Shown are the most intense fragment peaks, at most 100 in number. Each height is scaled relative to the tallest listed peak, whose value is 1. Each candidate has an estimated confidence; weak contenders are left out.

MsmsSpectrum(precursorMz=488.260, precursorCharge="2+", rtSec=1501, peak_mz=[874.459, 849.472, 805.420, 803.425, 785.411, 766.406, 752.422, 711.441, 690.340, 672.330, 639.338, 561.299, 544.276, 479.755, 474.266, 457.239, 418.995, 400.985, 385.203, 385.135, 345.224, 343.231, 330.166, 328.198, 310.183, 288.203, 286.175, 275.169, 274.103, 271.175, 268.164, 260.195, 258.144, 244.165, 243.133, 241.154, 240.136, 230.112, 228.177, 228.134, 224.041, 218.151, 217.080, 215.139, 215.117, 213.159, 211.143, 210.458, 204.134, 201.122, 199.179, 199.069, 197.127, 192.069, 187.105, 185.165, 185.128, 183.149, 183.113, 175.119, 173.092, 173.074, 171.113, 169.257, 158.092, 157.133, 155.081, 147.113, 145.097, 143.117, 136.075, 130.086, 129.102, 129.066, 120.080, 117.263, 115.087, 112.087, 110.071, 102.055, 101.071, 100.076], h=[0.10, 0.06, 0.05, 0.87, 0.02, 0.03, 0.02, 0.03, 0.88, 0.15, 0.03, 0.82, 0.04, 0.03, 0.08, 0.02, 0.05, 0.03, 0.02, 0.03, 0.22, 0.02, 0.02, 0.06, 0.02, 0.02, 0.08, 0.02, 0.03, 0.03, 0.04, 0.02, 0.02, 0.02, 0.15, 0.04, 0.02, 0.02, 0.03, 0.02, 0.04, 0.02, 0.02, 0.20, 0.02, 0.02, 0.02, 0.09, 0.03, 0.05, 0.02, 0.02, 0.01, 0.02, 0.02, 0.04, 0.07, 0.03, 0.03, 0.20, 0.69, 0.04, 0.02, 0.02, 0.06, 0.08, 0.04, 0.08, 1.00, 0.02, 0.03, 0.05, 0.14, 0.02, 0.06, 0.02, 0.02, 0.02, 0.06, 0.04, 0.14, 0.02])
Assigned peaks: 175.119 y1; 288.203 y2; 345.224 y3; 474.266 y4; 561.299 y5; 690.340 y6; 803.425 y7; 874.459 y8; 173.092 b2; 286.175 b3; 158.092 y1-NH3; 271.175 y2-NH3; 328.198 y3-NH3; 457.239 y4-NH3; 544.276 y5-NH3; 672.330 y6-H2O; 785.411 y7-H2O; 155.081 b2-H2O; 268.164 b3-H2O; 145.097 a2; 143.117 internal-GL-CO; 157.133 internal-AL-CO; 171.113 internal-GL; 185.128 internal-AL; 199.069 internal-ES-H2O; 215.139 internal-LE-CO; 217.080 internal-ES; 243.133 internal-LE; 274.103 internal-SEG; 330.166 internal-LES; 102.055 E immonium; 112.087 R-NH3 immonium
Best candidate: TALESEGLR [secure]
PTMs: none; Formula: C40H70N12O16; Explained intensity: 78%; Bonds covered: 8 of 8; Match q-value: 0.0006; Order not fixed by the main ion series: none

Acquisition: Proteins were digested with trypsin. Measured on Q Exactive HF.